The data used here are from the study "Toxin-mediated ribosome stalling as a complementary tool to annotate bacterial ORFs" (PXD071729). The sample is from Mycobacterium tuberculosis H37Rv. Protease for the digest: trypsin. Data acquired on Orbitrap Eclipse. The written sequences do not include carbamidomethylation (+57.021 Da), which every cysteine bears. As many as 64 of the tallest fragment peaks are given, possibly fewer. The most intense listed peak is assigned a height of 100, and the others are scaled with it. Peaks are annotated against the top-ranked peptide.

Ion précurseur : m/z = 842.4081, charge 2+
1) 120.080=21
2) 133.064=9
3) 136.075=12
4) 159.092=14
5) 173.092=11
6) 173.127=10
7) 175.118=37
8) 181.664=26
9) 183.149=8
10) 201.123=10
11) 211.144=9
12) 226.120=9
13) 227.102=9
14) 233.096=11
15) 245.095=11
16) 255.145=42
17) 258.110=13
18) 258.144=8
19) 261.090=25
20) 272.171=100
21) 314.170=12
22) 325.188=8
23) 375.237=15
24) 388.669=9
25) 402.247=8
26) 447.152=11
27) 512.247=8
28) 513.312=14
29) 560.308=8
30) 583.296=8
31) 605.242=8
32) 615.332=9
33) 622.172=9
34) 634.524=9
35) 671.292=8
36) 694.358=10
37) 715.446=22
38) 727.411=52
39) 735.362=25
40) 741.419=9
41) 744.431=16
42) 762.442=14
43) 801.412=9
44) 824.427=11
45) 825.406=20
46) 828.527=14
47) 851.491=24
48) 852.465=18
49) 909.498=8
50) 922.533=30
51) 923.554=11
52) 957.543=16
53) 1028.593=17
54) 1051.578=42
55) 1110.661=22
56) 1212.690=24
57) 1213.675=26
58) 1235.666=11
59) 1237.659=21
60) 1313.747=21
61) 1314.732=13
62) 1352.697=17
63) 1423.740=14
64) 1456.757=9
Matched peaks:
136.075  immonium Y
159.092  immonium W
175.118  y1
233.096  a2
261.090  b2
375.237  y3
447.152  b4
851.491  y7
922.533  y8
1051.578  y9
1237.659  y10
1352.697  y11
1423.740  y12
Match: MEADWEASYLLSLR (0.99)
Modifications: none
Calculated mass: 1682.7974 Da
Mass error: +2.5 ppm
Measured neutral mass: 1682.802 Da
Residues whose order the peaks leave open: M1-E2, S8-L11, S12-L13
Probable second peptide in the scan: AEGLTGGDILLLENIR, 2+, precursor 842.47. Ions: b3 258.110, y3 402.247, y11 1212.690, y12 1313.747